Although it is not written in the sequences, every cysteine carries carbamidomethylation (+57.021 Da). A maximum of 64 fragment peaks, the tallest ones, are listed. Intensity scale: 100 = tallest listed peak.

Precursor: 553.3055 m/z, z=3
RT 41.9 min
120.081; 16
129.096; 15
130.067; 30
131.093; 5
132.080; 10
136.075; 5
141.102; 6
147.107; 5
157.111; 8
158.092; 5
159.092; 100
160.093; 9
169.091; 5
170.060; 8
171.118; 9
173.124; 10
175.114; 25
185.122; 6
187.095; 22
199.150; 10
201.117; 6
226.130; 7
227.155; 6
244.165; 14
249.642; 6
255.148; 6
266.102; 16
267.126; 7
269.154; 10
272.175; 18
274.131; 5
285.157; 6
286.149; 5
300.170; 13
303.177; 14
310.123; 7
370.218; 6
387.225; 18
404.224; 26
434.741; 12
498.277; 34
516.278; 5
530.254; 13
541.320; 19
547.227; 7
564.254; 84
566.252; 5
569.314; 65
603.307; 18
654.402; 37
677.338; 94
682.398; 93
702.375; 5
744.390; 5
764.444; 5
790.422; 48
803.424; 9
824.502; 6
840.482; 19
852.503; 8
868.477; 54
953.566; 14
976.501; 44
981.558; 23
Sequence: RVNQAIWLLCTGAR, 99%
Modifications: only the fixed ones
Chemical formula: C72H120N24O19S
Calculated mass: 1656.8882 Da
Precursor mass error: +3.9 ppm
Intensity explained: 70%
Backbone bonds with an ion: 9 of 13
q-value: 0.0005
Neutral mass: 1656.895 Da
Residues whose order the peaks leave open: R1-N3, G12-R14
Peak assignments:
120.081; 16 b2-NH3++
129.096; 15 ?
130.067; 30 ?
131.093; 5 ?
132.080; 10 ?
136.075; 5 ?
141.102; 6 ?
147.107; 5 ?
157.111; 8 ?
158.092; 5 y1-NH3+
159.092; 100 imm W
160.093; 9 ?
169.091; 5 ?
170.060; 8 ?
171.118; 9 ?
173.124; 10 ?
175.114; 25 ?
185.122; 6 ?
187.095; 22 ?
199.150; 10 ?
201.117; 6 ?
226.130; 7 ?
227.155; 6 ?
244.165; 14 ?
249.642; 6 b4++
255.148; 6 ?
266.102; 16 ?
267.126; 7 ?
269.154; 10 ?
272.175; 18 int(IW-CO)
274.131; 5 ?
285.157; 6 ?
286.149; 5 y3-NH3+
300.170; 13 int(IW)
303.177; 14 y3+
310.123; 7 ?
370.218; 6 b3+
387.225; 18 ?
404.224; 26 y4+
434.741; 12 b7++
498.277; 34 b4+
516.278; 5 ?
530.254; 13 ?
541.320; 19 a5+
547.227; 7 y5-NH3+
564.254; 84 y5+
566.252; 5 ?
569.314; 65 b5+
603.307; 18 ?
654.402; 37 a6+
677.338; 94 y6+
682.398; 93 b6+
702.375; 5 ?
744.390; 5 ?
764.444; 5 ?
790.422; 48 y7+
803.424; 9 ?
824.502; 6 ?
840.482; 19 a7+
852.503; 8 ?
868.477; 54 b7+
953.566; 14 a8+
976.501; 44 y8+
981.558; 23 b8+

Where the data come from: The origin of the sample is Mus musculus. Sample conditions: extract: anti-Kv1.2 immunoprecipitate (CHAPS-solubilised). Digestion protease: trypsin. These spectra were measured on Q Exactive.